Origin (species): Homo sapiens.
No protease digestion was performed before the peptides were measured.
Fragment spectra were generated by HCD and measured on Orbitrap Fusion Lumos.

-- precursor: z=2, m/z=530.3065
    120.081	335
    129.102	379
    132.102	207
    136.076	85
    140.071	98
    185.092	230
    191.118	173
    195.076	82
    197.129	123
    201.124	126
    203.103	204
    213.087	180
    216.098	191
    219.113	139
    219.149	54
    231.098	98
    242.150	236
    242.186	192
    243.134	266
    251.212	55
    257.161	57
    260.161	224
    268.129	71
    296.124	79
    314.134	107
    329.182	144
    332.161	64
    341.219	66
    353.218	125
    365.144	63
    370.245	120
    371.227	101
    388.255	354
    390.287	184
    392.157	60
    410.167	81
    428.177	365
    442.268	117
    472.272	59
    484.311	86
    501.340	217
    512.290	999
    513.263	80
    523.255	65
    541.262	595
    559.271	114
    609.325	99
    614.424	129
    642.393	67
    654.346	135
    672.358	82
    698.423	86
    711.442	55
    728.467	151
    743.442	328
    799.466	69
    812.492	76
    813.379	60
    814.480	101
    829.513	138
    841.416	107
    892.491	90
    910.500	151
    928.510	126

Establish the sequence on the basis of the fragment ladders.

A neutral mass of 1058.598 Da follows from the precursor at m/z 530.3065 with charge 2+.

Here is the y series, read from the C-terminus and starting from water plus a proton (19.018):
y1 132.102: +113.084 = L/I
y2 260.161: +128.059 = Q
y3 388.255: +128.094 = K
y4 501.340: +113.085 = L/I
y5 614.424: +113.084 = L/I
y6 728.467: +114.043 = N
y7 829.513: +101.046 = T
Step from the last y ion to MH+: 230.09 = perhaps E + T, or M + V (order unknown)

The b series goes from the N-terminus, and its starting value is a proton (1.007):
b2 231.098: +230.091 = perhaps E + T, or M + V (order unknown)
b? 559.271: +328.173 = residues left unassigned
b? 672.358: +113.087 = L/I
b? 928.510: +256.152 = perhaps K + Q (order unknown)
Taking water and the last b ion from MH+ leaves 113.09 = L/I

These steps get as far as <230.091>TNLLKQL, leaving the gaps open. L stands for leucine or isoleucine, which have the same mass.

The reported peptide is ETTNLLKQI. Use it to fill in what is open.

230.091 Da is ET, whose residues add up to 230.090.
Its calculated mass is 1058.597 Da, and the precursor gives 1058.598.

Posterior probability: 0.99
Ions assigned: y1 at 132.10, y2 at 260.16, y3 at 388.26, y4 at 501.34, y5 at 614.42, y6 at 728.47, y7 at 829.51, b2 at 231.10, b5 at 559.27, b6 at 672.36, b8 at 928.51, y2-H2O at 242.15, y2-NH3 at 243.13, y3-H2O at 370.25, y3-NH3 at 371.23, y4-NH3 at 484.31, y6-NH3 at 711.44, y7-NH3 at 812.49, b2-H2O at 213.09, b3-H2O at 314.13, b4-H2O at 428.18, b5-H2O at 541.26, b6-H2O at 654.35, b8-H2O at 910.50, a2 at 203.10, int TN at 216.10, int LK at 242.19, int KQ at 257.16, int TNL at 329.18, int NLL at 341.22, int TNLL at 442.27